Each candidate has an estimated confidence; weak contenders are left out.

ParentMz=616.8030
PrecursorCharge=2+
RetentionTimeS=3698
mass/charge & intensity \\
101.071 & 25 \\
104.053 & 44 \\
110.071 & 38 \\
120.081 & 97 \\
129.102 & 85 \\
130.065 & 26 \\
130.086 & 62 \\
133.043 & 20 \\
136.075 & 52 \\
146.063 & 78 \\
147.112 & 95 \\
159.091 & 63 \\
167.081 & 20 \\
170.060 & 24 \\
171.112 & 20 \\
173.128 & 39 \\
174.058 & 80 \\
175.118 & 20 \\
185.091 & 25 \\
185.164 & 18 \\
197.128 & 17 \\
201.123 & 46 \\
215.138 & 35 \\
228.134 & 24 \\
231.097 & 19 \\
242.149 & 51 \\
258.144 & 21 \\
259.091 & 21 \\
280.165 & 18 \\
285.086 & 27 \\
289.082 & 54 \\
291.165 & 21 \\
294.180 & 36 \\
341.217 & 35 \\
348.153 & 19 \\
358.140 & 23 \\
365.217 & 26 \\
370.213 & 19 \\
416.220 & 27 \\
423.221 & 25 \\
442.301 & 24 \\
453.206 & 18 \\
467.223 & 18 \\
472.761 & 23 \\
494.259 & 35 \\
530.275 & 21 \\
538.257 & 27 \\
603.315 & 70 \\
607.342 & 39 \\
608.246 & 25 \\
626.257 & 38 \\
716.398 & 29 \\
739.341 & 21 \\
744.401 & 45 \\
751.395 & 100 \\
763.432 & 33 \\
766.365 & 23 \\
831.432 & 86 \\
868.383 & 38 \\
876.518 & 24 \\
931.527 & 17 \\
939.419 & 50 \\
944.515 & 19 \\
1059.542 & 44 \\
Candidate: (+42.01)-MDLSHIEAFK
Match confidence: firm, 99%
Modified residues: acetylation on the N-terminus
Formula: C55H85N13O17S
Calculated monoisotopic mass: 1231.5907 Da
Error: +0.6 ppm
Explained intensity: 57%
Cleavages seen: 9 of 9
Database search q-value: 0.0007
Protein match: UTP--glucose-1-phosphate uridylyltransferase (LOC116294383, A0A6P8HQL2)
Precursor neutral mass: 1231.591 Da
Residues whose order the peaks leave open: none
Peak assignments: immonium M (104.053), immonium H (110.071), immonium F (120.081), y1-18 (129.102), y1-17 (130.086), a1 (146.063), y1 (147.112), int(LS-28) (173.128), b1 (174.058), int(LS) (201.123), b2 (289.082), y2 (294.180), int(EAF) (348.153), y3 (365.217), y7(2+) (416.220), int(DLSH) (453.206), int(SHIE) (467.223), y8(2+) (472.761), y4 (494.259), y9(2+) (530.275), y5 (607.342), b5-18 (608.246), b5 (626.257), b6 (739.341), y6 (744.401), y7 (831.432), b7 (868.383), b8 (939.419), y8 (944.515), y9 (1059.542)

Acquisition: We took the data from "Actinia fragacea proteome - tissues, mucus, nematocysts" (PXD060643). Species of origin: Actinia fragacea. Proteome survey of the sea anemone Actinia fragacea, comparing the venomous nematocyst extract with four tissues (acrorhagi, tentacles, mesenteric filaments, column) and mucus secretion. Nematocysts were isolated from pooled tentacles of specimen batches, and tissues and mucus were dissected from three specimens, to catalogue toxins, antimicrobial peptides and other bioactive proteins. Sample conditions: extract: SDT buffer protein extract, trypsin digest. Protease: trypsin. These are HCD spectra acquired on Q Exactive HF.